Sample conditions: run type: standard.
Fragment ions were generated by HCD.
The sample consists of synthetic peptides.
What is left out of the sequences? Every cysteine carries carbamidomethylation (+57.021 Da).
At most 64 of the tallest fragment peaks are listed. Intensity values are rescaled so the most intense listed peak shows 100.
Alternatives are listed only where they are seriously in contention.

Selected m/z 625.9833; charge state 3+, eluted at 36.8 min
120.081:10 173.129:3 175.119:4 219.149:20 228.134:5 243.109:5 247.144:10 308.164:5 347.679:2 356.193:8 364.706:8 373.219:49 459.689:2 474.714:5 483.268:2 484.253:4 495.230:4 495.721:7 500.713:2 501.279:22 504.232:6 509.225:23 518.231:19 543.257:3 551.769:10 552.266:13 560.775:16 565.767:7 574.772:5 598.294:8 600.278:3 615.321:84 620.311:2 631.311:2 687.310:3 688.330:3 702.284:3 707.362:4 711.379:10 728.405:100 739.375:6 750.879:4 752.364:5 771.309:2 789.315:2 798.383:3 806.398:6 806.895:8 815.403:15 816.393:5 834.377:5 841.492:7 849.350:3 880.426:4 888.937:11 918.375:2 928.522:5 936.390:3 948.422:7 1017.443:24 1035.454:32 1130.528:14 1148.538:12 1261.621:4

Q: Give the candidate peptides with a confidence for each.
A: VFESHSFNSILNQPTR
Confidence: 0.99
Alternative assignments: nothing close

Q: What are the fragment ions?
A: 120.081 imm F; 175.119 y1; 219.149 a2; 228.134 int(LN); 243.109 int(NQ); 247.144 b2; 308.164 y5^2+; 356.193 y3-NH3; 364.706 y6^2+; 373.219 y3; 474.714 b8^2+; 483.268 y4-H2O; 484.253 y4-NH3; 501.279 y4; 509.225 b9-H2O^2+; 518.231 b9^2+; 565.767 b10-H2O^2+; 574.772 b10^2+; 598.294 y5-NH3; 600.278 b5; 615.321 y5; 620.311 precursor-NH3^3+; 631.311 b11^2+; 687.310 b6; 688.330 b12^2+; 707.362 y12^2+; 711.379 y6-NH3; 728.405 y6; 750.879 y13^2+; 752.364 b13^2+; 806.398 y14-H2O^2+; 806.895 y14-NH3^2+; 815.403 y14^2+; 834.377 b7; 841.492 y7; 880.426 y15-NH3^2+; 888.937 y15^2+; 928.522 y8; 948.422 b8; 1017.443 b9-H2O; 1035.454 b9; 1130.528 b10-H2O; 1148.538 b10; 1261.621 b11

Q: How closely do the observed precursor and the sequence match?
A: Theory gives m/z 625.9831; the error is then +0.3 ppm.